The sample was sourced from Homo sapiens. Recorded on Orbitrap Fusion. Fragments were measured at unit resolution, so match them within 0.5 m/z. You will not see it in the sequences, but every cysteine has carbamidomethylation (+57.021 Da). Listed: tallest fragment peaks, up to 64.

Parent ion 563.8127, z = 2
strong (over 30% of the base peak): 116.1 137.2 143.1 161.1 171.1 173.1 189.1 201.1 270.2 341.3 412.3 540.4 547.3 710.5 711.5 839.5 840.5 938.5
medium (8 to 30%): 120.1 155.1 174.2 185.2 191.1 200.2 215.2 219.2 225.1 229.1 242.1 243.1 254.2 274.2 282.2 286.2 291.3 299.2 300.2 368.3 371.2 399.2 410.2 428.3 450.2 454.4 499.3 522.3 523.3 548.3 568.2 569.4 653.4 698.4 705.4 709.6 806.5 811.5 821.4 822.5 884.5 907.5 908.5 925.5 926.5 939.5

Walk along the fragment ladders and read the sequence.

For precursor m/z 563.8127 and charge 2+: neutral mass 1125.611 Da.

The y-ion series, read from the C-terminus, with a start of 19.018 (water plus a proton):
y? 155.1: +136.1 = a stretch that the mass alone does not identify
y? 254.2: +99.1 = V
y? 341.3: +87.1 = S
y? 412.3: +71.0 = A
y? 540.4: +128.1 = K/Q
y? 653.4: +113.0 = L/I
y? 710.5: +57.1 = G
y? 839.5: +129.0 = E
y? 938.5: +99.0 = V
End of the y ladder to MH+: 188.1 = maybe G + M, or S + T; order not shown

The steps fix <gap 188.1>VEGL(K/Q)ASV<gap 136.1>, where a mass stands for residues that they leave open. Mass does not tell L from I, so L stands for either.

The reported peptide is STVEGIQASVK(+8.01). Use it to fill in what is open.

188.1 Da is ST, whose residues add up to 188.080.
136.1 Da is K(+8.01), whose residues add up to 136.109.
Calculated mass 1125.612 Da; observed 1125.611 Da.

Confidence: confident
Peak identities:
y1-H2O: 137.2
y1: 155.1
a2: 161.1
b2-H2O: 171.1
b2: 189.1
y2: 254.2
b3-H2O: 270.2
y3: 341.3
b4-H2O: 399.2
y4: 412.3
y5-H2O: 522.3
y5: 540.4
b6-H2O: 569.4
y6: 653.4
b7-NH3: 698.4
y7: 710.5
y7 isotope: 711.5
y8: 839.5
y8 isotope: 840.5
y9: 938.5
y9 isotope: 939.5